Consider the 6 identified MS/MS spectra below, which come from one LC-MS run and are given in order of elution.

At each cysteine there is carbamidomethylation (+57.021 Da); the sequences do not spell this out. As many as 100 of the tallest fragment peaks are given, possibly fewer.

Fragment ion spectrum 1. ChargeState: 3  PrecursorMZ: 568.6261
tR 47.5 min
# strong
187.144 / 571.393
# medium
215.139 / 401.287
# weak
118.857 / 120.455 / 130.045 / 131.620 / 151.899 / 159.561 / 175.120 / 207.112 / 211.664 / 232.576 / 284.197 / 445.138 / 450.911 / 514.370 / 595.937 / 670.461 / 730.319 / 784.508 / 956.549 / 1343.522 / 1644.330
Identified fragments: y1 = 175.120, y3 = 401.287, y4 = 514.370, y5 = 571.393, y6 = 670.461, y7 = 784.508, y9 = 956.549, b2 = 215.139, a2 = 187.144, int(GLL) = 284.197
Ranked matches:
1. TLEEGM[Oxidation]AGDNVGLLLR (prob. 0.99)
Modifications: oxidation on M6; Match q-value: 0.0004; Precursor neutral mass: 1702.856 Da

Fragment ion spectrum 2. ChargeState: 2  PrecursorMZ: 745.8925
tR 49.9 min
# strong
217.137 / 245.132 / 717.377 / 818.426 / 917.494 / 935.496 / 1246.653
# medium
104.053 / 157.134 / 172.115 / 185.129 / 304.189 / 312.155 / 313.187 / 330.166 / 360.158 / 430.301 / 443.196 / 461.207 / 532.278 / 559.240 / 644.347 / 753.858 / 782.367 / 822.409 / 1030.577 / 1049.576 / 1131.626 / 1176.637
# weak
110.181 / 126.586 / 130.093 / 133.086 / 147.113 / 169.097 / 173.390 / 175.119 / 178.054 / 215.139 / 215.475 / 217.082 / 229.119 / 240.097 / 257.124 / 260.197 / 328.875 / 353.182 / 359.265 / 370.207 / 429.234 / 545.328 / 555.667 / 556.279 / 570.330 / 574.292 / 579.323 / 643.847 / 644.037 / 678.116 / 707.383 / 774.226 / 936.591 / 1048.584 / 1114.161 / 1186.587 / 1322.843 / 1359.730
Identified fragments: y1 = 147.113, y2 = 260.197, y3 = 359.265, y4 = 430.301, y5 = 545.328, y7 = 717.377, y8 = 818.426, y9 = 917.494, y10 = 1030.577, y11 = 1131.626, y12 = 1246.653, y13 = 1359.730, b2 = 245.132, b3 = 360.158, b4 = 461.207, b5 = 574.292, b4-H2O = 443.196, b5-H2O = 556.279, a2 = 217.137, int(TL) = 215.139, int(DT) = 217.082, int(LD) = 229.119, int(LDT-H2O) = 312.155, int(LDT) = 330.166, int(DTLV) = 429.234, imm. M = 104.053
Ranked matches:
1. MLDTLVTGDDAVLK (prob. 0.99)
Modifications: none; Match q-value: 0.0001; Precursor neutral mass: 1489.770 Da
Probably co-isolated: AIQQLLDQGLAYR, 2+, precursor 744.91. Ions: y1 = 175.119, b2 = 185.129, b3 = 313.187, y5 = 579.323, y6 = 707.383, y7 = 822.409, y8 = 935.496, y9 = 1048.584, y10 = 1176.637

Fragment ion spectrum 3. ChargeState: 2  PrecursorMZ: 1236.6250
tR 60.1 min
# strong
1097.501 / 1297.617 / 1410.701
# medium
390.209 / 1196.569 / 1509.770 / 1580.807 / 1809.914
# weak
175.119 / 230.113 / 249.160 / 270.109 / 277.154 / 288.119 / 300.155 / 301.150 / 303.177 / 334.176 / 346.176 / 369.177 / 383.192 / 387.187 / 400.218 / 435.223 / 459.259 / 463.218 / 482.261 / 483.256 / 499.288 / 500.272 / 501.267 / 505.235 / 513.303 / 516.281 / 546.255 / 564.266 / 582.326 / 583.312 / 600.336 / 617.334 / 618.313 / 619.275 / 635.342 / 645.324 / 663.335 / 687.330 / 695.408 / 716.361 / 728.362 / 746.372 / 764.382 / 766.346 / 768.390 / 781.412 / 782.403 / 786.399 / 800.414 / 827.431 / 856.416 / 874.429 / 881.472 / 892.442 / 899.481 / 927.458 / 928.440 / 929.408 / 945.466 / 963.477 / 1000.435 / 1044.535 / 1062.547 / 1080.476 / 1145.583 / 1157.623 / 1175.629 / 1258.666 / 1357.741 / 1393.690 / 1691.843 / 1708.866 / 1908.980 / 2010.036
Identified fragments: y1 = 175.119, y2 = 303.177, y3 = 390.209, y4 = 505.235, y5 = 619.275, y6 = 766.346, y7 = 929.408, y9 = 1097.501, y10 = 1196.569, y11 = 1297.617, y12 = 1410.701, y13 = 1509.770, y14 = 1580.807, y15 = 1708.866, y16 = 1809.914, y17 = 1908.980, y18 = 2010.036, b2 = 277.154, b3 = 334.176, b4 = 463.218, b5 = 564.266, b6 = 663.335, b7 = 764.382, b8 = 892.442, b9 = 963.477, b10 = 1062.547, b11 = 1175.629, y9-NH3 = 1080.476, y15-NH3 = 1691.843, b5-H2O = 546.255, b6-H2O = 645.324, b7-H2O = 746.372, b8-H2O = 874.429, b9-H2O = 945.466, b10-H2O = 1044.535, b11-H2O = 1157.623, b12-H2O = 1258.666, b13-H2O = 1357.741, a2 = 249.160, a4 = 435.223, a6 = 635.342, int(TQ) = 230.113, int(GET-H2O) = 270.109, int(GET) = 288.119, int(LGE) = 300.155, int(TQA) = 301.150, int(GETV) = 387.187, int(VTQA) = 400.218
Ranked matches:
1. YLGETVTQAVITVPAYFNDSQR (prob. 0.99)
Modifications: none; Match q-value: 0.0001; Precursor neutral mass: 2471.235 Da

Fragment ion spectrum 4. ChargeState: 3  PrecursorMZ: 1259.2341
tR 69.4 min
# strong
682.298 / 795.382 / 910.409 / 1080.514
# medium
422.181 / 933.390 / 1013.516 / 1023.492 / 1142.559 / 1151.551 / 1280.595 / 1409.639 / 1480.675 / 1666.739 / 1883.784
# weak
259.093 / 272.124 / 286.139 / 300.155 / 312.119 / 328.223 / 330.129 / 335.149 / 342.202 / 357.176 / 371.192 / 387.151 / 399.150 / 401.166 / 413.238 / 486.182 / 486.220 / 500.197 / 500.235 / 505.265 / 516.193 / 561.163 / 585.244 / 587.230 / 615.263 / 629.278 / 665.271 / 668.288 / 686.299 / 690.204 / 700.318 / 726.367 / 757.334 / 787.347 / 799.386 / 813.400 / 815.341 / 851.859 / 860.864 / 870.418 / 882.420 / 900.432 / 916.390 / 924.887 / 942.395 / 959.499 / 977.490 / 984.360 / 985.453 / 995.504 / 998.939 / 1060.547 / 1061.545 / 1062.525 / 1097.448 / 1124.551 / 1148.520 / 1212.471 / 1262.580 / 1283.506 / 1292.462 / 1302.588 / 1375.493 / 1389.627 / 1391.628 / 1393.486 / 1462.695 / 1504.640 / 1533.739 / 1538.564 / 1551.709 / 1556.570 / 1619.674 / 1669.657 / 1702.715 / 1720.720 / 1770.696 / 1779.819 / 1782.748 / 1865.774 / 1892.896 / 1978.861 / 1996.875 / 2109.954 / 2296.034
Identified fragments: y2 = 335.149, y3 = 422.181, y4 = 585.244, y5 = 682.298, y6 = 795.382, y7 = 910.409, y8 = 1023.492, y9 = 1080.514, y10 = 1151.551, y11 = 1280.595, y12 = 1409.639, y13 = 1480.675, y14 = 1551.709, y15 = 1666.739, y16 = 1779.819, y17 = 1892.896, b3 = 328.223, b7 = 726.367, b8 = 813.400, b9 = 900.432, b10 = 1013.516, b11 = 1142.559, b12 = 1302.588, b13 = 1389.627, b14 = 1504.640, b15 = 1619.674, b16 = 1720.720, b17 = 1883.784, b18 = 1996.875, b19 = 2109.954, b21 = 2296.034, y5-NH3 = 665.271, y11-H2O = 1262.580, y12-H2O = 1391.628, b9-H2O = 882.420, b10-H2O = 995.504, b11-H2O = 1124.551, b16-H2O = 1702.715, b17-H2O = 1865.774, b18-H2O = 1978.861, int(EE) = 259.093, int(AAE) = 272.124, int(GLD) = 286.139, int(LDA) = 300.155, int(AEE-H2O) = 312.119, int(AEE) = 330.129, int(ILD) = 342.202, int(AGLD) = 357.176, int(LDAA) = 371.192, int(DAAE) = 387.151, int(PDGE) = 399.150, int(AAEE) = 401.166, int(ILDA) = 413.238, int(PDGES) = 486.182, int(YILD) = 505.265
Ranked matches:
1. LITPDGESSIECSDDTYILDAAEEAGLDLPYSCR (prob. 0.99)
Modifications: only the fixed ones; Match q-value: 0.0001; Precursor neutral mass: 3774.680 Da

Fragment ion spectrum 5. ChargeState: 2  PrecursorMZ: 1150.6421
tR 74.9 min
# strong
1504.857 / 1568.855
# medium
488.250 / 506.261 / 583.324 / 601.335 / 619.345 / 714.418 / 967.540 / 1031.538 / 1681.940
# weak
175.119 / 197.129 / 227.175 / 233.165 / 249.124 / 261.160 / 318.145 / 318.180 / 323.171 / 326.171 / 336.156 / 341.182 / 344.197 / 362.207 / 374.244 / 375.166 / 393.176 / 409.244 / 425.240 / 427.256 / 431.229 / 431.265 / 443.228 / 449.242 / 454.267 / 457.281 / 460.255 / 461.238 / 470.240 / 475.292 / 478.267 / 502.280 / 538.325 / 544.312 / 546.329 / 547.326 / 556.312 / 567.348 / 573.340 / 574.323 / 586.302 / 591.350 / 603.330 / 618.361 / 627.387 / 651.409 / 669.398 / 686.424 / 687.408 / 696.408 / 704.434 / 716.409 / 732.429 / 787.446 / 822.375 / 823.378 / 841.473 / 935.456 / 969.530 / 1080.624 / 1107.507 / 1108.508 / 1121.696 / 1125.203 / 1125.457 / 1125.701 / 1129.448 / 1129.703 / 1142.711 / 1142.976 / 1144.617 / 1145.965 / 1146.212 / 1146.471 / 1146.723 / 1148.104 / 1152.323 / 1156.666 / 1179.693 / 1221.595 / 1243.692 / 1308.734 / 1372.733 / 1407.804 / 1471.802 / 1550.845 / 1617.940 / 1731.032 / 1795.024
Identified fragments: y1 = 175.119, y4 = 502.280, y5 = 603.330, y6 = 716.409, y7 = 787.446, y9 = 1031.538, y10 = 1144.617, y11 = 1243.692, y12 = 1372.733, y13 = 1471.802, y14 = 1568.855, y15 = 1681.940, y15^2 = 841.473, y16 = 1795.024, b5 = 506.261, b6 = 619.345, b7 = 732.429, b11 = 1156.666, y5-NH3 = 586.302, y9-CH4SO = 967.540, y10-CH4SO = 1080.624, y11-CH4SO = 1179.693, y12-CH4SO = 1308.734, y13-CH4SO = 1407.804, y14-CH4SO = 1504.857, y14-H2O = 1550.845, y15-CH4SO = 1617.940, y16-CH4SO = 1731.032, b4-H2O = 341.182, b5-H2O = 488.250, b6-H2O = 601.335, b7-H2O = 714.418, a5 = 478.267, a6 = 591.350, a7 = 704.434, int(PV) = 197.129, int(LL) = 227.175, int(FL-CO) = 233.165, int(TF) = 249.124, int(FL) = 261.160, int(STF-H2O) = 318.145, int(PVE) = 326.171, int(STF) = 336.156, int(TFL-H2O) = 344.197, int(TFL) = 362.207, int(FLL) = 374.244, int(GSTF) = 393.176, int(PVEV) = 425.240, int(STFL) = 449.242, int(TFLL) = 475.292, int(PVEVI) = 538.325
Ranked matches:
1. LGSTFLLPVEVIPM[Oxidation]ALTPVMR (prob. 0.99)
Modifications: oxidation on M14; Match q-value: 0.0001; Precursor neutral mass: 2299.270 Da

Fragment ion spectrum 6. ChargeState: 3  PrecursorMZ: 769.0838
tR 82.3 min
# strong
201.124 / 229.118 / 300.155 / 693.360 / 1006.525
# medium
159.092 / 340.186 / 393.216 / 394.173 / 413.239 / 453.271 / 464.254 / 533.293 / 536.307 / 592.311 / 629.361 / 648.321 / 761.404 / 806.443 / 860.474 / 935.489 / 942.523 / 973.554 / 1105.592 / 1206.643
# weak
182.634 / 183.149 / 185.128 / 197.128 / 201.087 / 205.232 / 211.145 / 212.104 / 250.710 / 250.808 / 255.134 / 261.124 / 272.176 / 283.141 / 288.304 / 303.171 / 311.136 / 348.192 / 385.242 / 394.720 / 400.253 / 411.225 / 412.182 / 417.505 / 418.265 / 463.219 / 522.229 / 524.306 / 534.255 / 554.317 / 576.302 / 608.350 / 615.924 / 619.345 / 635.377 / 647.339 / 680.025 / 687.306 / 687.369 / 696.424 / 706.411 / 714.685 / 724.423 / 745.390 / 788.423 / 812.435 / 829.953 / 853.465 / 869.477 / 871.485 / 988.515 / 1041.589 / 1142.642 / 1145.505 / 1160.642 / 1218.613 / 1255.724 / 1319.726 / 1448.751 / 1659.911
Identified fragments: y3 = 393.216, y4 = 464.254, y5 = 592.311, y6 = 693.360, y7 = 806.443, y8 = 935.489, y9 = 1006.525, y10 = 1105.592, y11 = 1206.643, y12 = 1319.726, y15^2 = 829.953, b2 = 229.118, b3 = 300.155, b4 = 413.239, b5 = 576.302, b6 = 647.339, y4-CH4SO = 400.253, y6-CH4SO = 629.361, y7-H2O^2 = 394.720, y8-CH4SO = 871.485, y9-CH4SO = 942.523, y9-H2O = 988.515, y10-CH4SO = 1041.589, y11-CH4SO = 1142.642, y12-CH4SO = 1255.724, a2 = 201.124, a4 = 385.242, a6 = 619.345, int(PL-CO) = 183.149, int(LA) = 185.128, int(AE) = 201.087, int(PL) = 211.145, int(PLE) = 340.186, int(ALY) = 348.192, int(APLE) = 411.225, int(PLEL) = 453.271, int(PLELT) = 554.317
Ranked matches:
1. DLALYAPLELTVAELTQAM[Oxidation]VK (prob. 0.99)
Modifications: oxidation on M19; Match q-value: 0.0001; Precursor neutral mass: 2304.230 Da

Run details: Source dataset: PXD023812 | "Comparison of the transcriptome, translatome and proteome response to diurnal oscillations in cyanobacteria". Sampled organism(s): Synechocystis sp. PCC 6803 substr. GT-I. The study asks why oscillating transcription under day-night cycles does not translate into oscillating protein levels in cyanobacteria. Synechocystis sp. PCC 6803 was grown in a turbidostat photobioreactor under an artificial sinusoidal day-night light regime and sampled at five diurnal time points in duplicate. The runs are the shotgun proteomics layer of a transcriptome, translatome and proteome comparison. The sample: strain: PCC 6803 substrain GT-I; material: cells; medium: BG-11; setting: turbidostat photobioreactor, artificial day-night light regime, 7% CO2. Protease for the digest: trypsin. For these measurements the instrument was Q Exactive HF and fragmentation was done by HCD.